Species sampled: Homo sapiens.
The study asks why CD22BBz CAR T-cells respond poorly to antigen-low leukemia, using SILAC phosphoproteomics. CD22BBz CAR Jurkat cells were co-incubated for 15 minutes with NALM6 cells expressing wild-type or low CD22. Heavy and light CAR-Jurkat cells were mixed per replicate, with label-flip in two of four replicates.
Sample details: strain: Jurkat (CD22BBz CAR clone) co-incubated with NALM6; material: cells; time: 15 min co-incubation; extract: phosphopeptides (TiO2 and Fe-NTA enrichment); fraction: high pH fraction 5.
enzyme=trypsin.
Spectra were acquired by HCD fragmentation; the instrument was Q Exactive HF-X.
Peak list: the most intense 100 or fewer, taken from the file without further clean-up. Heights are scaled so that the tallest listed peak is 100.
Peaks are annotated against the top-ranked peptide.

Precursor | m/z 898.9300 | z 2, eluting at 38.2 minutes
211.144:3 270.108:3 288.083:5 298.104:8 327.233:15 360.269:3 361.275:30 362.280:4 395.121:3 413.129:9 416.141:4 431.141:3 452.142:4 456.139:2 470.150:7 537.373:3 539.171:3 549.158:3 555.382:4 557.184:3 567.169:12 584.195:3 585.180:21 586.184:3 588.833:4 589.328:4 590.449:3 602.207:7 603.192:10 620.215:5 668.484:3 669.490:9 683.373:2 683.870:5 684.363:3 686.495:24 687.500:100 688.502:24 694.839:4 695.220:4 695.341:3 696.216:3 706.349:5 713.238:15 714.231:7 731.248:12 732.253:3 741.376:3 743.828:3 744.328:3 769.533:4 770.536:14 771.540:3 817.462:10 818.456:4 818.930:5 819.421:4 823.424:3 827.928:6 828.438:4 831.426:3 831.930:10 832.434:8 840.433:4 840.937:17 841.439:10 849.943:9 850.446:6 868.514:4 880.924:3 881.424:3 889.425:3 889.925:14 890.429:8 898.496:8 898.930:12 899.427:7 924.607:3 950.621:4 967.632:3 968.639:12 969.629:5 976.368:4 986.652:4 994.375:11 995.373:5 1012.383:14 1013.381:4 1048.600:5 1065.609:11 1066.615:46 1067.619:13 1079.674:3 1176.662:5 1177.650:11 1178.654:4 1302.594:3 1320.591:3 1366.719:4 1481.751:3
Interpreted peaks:
  361.275 y(3) +PLK(+4)
  590.449 y(5) +PK(+4)
  687.500 y(6) +P
  868.514 y(7) +T(ph)
  1066.615 y(9) +PT
  1366.719 y(12) +GDQ
  683.870 y(12) 2+
  1481.751 y(13) +D
  741.376 y(13) 2+
  431.141 b(4)
  603.192 b(6) +GD
  731.248 b(7) +Q
  770.536 y(7)-H3PO4
  968.639 y(9)-H3PO4
  1048.600 y(9)-H2O
  1176.662 y(10)-H2O
  1177.650 y(10)-NH3
  588.833 y(10)-H2O 2+
  589.328 y(10)-NH3 2+
  298.104 b(3)-H2O
  413.129 b(4)-H2O
  470.150 b(5)-H2O
  585.180 b(6)-H2O
  713.238 b(7)-H2O
  1012.383 b(10)-H3PO4
  849.943 parent-H3PO4 2+
  889.925 parent-H2O 2+
  898.930 parent 2+
  211.144 int PL
  288.083 int DGD
  327.233 int PPK(+4)
  416.141 int DGDQ
  537.373 int PPK(+4)PL
  706.349 int PTT(ph)PPK(+4)
  362.280 y(3) M+1
  586.184 b(6)-H2O M+1
  688.502 y(6) M+1
  732.253 b(7) M+1
  771.540 y(7)-H3PO4 M+1
  850.446 parent-H3PO4 2+ M+1
  890.429 parent-H2O 2+ M+1
  899.427 parent 2+ M+1
  1013.381 b(10)-H3PO4 M+1
  1067.619 y(9) M+1
  1178.654 y(10)-NH3 M+1
Leading candidate: EGEDGDQPTT(ph)PPK(+4)PLK(+4) 99%
Modifications: phosphorylation on T10, a SILAC label on K13 and a SILAC label on K16
Monoisotopic mass: 1795.8481 Da
Matched intensity: 63%
Cleavages seen: 8 of 15
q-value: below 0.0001
Species: Homo sapiens
Neutral mass: 1795.845 Da
Residues the ladder does not order: E1-E3, G5-D6, P8-T9, P12-K13, P14-K16